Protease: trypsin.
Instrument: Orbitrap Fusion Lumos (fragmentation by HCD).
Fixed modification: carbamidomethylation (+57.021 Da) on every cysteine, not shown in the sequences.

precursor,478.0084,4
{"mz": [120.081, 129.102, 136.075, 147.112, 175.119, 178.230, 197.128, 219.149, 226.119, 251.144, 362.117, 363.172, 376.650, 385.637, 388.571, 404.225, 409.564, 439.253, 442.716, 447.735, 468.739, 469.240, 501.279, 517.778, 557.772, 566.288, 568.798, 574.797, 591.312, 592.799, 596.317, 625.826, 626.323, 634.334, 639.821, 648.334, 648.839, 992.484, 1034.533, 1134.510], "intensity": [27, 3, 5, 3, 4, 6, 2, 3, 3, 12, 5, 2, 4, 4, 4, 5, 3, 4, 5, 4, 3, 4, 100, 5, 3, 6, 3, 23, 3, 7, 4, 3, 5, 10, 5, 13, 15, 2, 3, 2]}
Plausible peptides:
#1 FRKPYNVENFIPQTR (good, 90%)
Modifications: none | Calculated mass: 1908.0006 Da | Precursor mass error: +2.0 ppm | Cleavages seen: 6 of 14 | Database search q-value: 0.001 | Observed mass: 1908.004 Da
Explained peaks: 120.081 [imm(F)] | 136.075 [imm(Y)] | 175.119 [y1] | 226.119 [int PQ] | 251.144 [y4++] | 404.225 [y3] | 501.279 [y4] | 517.778 [b8++] | 566.288 [b9-NH3++] | 574.797 [b9++] | 639.821 [b10-NH3++] | 648.334 [b10++] | 648.839 [b10++ isotope] | 1034.533 [b8]